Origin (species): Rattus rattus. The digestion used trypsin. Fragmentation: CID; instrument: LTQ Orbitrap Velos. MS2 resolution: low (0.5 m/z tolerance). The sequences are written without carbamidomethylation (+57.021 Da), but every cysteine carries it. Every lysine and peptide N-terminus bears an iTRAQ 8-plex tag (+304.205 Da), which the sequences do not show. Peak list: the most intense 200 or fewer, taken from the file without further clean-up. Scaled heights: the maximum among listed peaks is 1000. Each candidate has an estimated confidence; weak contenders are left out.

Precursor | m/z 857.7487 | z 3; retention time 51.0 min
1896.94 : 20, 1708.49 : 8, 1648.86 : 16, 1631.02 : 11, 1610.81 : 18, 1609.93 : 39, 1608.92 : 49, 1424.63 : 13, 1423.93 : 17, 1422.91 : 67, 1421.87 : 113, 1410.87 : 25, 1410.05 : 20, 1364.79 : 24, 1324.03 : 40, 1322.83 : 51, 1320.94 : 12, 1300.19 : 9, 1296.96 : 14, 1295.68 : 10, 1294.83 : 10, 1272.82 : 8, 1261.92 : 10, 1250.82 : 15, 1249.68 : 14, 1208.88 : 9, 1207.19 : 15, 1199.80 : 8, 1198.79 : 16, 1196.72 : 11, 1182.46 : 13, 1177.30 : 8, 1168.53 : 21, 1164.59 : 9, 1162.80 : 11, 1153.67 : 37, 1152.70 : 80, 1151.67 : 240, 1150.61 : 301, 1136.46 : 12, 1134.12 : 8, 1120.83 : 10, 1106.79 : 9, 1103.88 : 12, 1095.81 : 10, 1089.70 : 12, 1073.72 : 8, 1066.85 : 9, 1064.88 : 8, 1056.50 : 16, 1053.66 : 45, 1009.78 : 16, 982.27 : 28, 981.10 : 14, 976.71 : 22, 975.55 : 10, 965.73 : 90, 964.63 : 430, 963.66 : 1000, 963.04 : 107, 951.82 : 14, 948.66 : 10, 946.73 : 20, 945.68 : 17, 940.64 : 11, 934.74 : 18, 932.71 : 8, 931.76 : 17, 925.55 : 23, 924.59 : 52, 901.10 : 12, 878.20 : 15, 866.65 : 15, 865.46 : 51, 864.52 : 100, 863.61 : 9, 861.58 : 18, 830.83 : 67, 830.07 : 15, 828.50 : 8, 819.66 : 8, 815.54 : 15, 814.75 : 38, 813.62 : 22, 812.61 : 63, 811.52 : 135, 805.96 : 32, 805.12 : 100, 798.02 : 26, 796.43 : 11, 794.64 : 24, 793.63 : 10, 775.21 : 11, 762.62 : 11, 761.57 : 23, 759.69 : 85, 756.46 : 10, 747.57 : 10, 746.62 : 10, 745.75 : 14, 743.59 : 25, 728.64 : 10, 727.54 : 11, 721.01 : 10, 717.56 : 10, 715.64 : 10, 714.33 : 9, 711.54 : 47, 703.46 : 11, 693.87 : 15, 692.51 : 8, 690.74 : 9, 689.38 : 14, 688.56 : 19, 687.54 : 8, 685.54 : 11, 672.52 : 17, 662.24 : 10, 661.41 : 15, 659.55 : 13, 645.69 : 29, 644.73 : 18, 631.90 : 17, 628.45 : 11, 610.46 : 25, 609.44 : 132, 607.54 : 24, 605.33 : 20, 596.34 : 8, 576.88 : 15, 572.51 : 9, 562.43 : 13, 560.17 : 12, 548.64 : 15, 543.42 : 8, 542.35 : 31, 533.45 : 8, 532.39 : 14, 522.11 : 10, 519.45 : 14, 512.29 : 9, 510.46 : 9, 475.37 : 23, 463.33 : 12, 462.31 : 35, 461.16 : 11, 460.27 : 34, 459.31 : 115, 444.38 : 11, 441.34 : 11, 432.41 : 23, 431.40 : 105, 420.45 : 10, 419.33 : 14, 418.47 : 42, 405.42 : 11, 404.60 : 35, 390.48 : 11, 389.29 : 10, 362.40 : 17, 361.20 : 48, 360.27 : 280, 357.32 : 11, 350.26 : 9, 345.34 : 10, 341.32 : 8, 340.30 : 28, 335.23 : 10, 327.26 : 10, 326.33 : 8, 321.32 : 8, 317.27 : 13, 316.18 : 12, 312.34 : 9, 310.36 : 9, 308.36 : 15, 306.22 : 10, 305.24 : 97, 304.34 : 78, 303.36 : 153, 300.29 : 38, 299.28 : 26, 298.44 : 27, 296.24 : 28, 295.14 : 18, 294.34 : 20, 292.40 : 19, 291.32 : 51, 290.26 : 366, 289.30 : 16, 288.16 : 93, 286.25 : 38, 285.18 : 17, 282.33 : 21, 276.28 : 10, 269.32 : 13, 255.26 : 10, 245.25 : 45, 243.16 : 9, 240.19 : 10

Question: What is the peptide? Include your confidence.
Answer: TSNQEVPFDVPELW[+15.9949]FGDDR
Match confidence: 90%

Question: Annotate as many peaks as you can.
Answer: 290.26 -> y2, 462.31 -> y4, 609.44 -> y5, 305.24 -> y5++, 811.52 -> y6, 924.59 -> y7, 1053.66 -> y8, 1150.61 -> y9, 1364.79 -> y11, 1608.92 -> y13, 805.12 -> y13++, 607.54 -> b3, 864.52 -> b5, 963.66 -> b6, 1322.83 -> b9, 1421.87 -> b10, 711.54 -> b10++, 982.27 -> b14++, 475.37 -> b2-H2O, 463.33 -> y4 M+1, 610.46 -> y5 M+1, 812.61 -> y6 M+1, 865.46 -> b5 M+1, 925.55 -> y7 M+1, 964.63 -> b6 M+1, 1151.67 -> y9 M+1, 1422.91 -> b10 M+1, 1609.93 -> y13 M+1

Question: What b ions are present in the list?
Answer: b3, b5, b6, b9, b10 and b14.

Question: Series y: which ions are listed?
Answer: y2, y4, y5, y6, y7, y8, y9, y11 and y13.

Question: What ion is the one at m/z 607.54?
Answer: The peak at m/z 607.54 comes from b3, that is, the first 3 residues (TSN), charge 1+.

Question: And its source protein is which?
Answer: Leucine-rich PPR motif-containing protein, mitochondrial (Lrpprc, Q5SGE0, Rattus norvegicus), residues 1001 to 1019.